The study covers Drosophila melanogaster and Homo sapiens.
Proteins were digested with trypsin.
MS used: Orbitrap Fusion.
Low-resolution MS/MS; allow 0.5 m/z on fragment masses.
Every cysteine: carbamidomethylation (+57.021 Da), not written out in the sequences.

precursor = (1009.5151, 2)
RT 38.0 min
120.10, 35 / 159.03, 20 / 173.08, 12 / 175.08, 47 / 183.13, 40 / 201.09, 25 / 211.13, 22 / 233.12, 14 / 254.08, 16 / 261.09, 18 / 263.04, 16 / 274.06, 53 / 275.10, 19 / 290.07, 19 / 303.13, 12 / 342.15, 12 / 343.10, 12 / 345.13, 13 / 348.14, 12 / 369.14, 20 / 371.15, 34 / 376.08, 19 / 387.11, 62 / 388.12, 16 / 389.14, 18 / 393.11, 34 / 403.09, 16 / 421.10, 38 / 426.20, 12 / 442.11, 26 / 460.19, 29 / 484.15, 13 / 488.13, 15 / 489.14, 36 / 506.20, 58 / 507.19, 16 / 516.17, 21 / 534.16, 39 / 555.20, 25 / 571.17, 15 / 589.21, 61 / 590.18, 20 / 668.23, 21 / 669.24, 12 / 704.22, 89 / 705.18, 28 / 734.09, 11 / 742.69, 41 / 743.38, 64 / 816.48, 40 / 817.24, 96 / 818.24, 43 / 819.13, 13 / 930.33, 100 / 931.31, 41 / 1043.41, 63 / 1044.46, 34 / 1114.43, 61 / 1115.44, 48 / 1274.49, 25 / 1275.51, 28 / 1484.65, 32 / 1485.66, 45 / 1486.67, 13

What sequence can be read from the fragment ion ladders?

Charge 2+ and m/z 1009.5151 put the neutral mass of the precursor at 2017.016 Da.

Starting from water plus a proton (19.018), the y series reads from the C-terminus:
y1 175.08: +156.06 = R
y2 290.07: +114.99 = D
y3 389.14: +99.07 = V
y4 460.19: +71.05 = A
y5 589.21: +129.02 = E
y6 704.22: +115.01 = D
y7 817.24: +113.02 = L/I
y8 930.33: +113.09 = L/I
y9 1043.41: +113.08 = L/I
y10 1114.43: +71.02 = A
y11 1274.49: +160.06 = C(+57.02)
y13 1484.65: +210.16 = a gap that could be L/I + P
From the last y ion to the intact peptide (MH+): 533.37 = an open gap

The b series is read from the N-terminus and starts from a proton (1.007):
b2 201.09: +200.08 = a gap that could be A + E, or L/I + S, or T + V
b(n) 387.11: +186.02 = a gap that could be W, or A + D, or E + G, or S + V
b(n) 534.16: +147.05 = F

That gives [gap 200.08][gap 186.02]F[gap 210.16]CALLLDEAVDR; these steps do not settle the rest. Read L as L or I.

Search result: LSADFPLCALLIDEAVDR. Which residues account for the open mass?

- LS: calculated 200.116, observed 200.08
- AD: calculated 186.064, observed 186.02
- PL: calculated 210.137, observed 210.16
Peptide mass: 2017.019 Da (calculated).

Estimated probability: 0.99
Peak labels: 120.10: imm. F; 173.08: a(2); 175.08: y(1); 183.13: b(2)-H2O; 201.09: b(2); 254.08: b(3)-H2O; 290.07: y(2); 369.14: b(4)-H2O; 387.11: b(4); 388.12: b(4) iso1; 389.14: y(3); 442.11: y(4)-H2O; 460.19: y(4); 506.20: a(5); 516.17: b(5)-H2O; 534.16: b(5); 571.17: y(5)-H2O; 589.21: y(5); 590.18: y(5) iso1; 704.22: y(6); 705.18: y(6) iso1; 743.38: y(13)²⁺; 816.48: y(14)²⁺; 817.24: y(7); 818.24: y(7) iso1; 930.33: y(8); 931.31: y(8) iso1; 1043.41: y(9); 1044.46: y(9) iso1; 1114.43: y(10); 1115.44: y(10) iso1; 1274.49: y(11); 1484.65: y(13)